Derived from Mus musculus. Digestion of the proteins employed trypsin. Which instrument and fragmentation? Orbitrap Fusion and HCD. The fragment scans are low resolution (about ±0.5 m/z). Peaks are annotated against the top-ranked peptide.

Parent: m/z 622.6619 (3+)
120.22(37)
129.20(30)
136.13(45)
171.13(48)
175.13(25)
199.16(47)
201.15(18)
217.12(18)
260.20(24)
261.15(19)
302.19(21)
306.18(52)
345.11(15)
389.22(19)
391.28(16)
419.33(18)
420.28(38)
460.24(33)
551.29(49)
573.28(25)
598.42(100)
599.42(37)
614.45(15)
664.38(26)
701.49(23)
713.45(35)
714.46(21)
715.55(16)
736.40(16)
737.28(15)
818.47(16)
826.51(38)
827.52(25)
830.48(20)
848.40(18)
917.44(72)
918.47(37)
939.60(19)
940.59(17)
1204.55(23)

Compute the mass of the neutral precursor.
1864.964 Da, where the mass equals 3 times (m/z − 1.00728).

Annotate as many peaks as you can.
129.20 -> y1-H2O | 136.13 -> immonium Y | 171.13 -> a2 | 199.16 -> b2 | 201.15 -> b4++ | 260.20 -> y2 | 302.19 -> b3 | 389.22 -> y3 | 460.24 -> y4 | 573.28 -> y5 | 614.45 -> y12-H2O++ | 701.49 -> y6 | 818.47 -> b9-H2O | 830.48 -> y7 | 917.44 -> y8 | 918.47 -> y8 isotope

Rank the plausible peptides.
{"VVCVYGGTGISEQIAELK": "99%"}

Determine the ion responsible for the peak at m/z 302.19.
Ion: b3. m/z: 302.19. Corresponds to the first 3 residues (VVC), charge 1+.

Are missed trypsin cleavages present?
No missed cleavages.

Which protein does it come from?
Probable ATP-dependent RNA helicase DDX46 (Ddx46, Q569Z5), residues 476 to 493.